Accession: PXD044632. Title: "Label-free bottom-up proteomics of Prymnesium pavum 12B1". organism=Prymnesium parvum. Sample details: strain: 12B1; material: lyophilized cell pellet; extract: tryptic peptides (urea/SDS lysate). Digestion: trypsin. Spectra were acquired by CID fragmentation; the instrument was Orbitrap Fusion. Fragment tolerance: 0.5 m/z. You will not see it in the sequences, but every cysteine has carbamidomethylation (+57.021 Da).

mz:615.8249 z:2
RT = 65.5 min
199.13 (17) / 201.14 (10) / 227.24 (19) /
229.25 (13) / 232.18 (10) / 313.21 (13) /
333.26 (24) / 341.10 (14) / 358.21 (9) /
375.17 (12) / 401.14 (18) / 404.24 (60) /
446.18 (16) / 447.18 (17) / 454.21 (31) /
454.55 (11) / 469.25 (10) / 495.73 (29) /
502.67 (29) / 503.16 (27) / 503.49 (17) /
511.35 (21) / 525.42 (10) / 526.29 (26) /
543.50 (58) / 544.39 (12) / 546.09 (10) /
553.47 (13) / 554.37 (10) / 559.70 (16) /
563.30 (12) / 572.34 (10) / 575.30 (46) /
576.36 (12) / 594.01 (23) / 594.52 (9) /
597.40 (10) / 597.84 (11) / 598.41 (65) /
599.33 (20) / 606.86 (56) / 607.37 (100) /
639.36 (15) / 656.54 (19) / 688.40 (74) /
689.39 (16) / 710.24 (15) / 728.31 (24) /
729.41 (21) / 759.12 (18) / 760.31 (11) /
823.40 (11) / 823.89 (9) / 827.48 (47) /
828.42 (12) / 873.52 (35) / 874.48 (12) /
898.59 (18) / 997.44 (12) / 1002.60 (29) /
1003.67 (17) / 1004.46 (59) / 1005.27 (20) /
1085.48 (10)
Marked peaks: 375.17 y4; 446.18 y5; 575.30 y6; 688.40 y7; 873.52 y9; 1004.46 y10; 227.24 b2; 543.50 b5; 656.54 b6; 454.21 b4-H2O; 525.42 b5-H2O; 526.29 b5-NH3; 639.36 b6-NH3; 358.21 b3 or y4-NH3; 606.86 p-H2O^2; 544.39 b5 iso1; 576.36 y6 iso1; 689.39 y7 iso1; 874.48 y9 iso1; 1005.27 y10 iso1
Proposed sequence: LLMNAIEANGGK
Estimated confidence: very strong
Mods: none; Calculated monoisotopic mass: 1229.6438 Da; Mass error: -7.0 ppm; Explained intensity: 38%; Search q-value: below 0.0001; Protein match: UMP-CMP kinase (AB1Y20_013630, A0AB34IH69); Protein positions: 156-167; Taxon: Prymnesium parvum; Precursor neutral mass: 1229.635 Da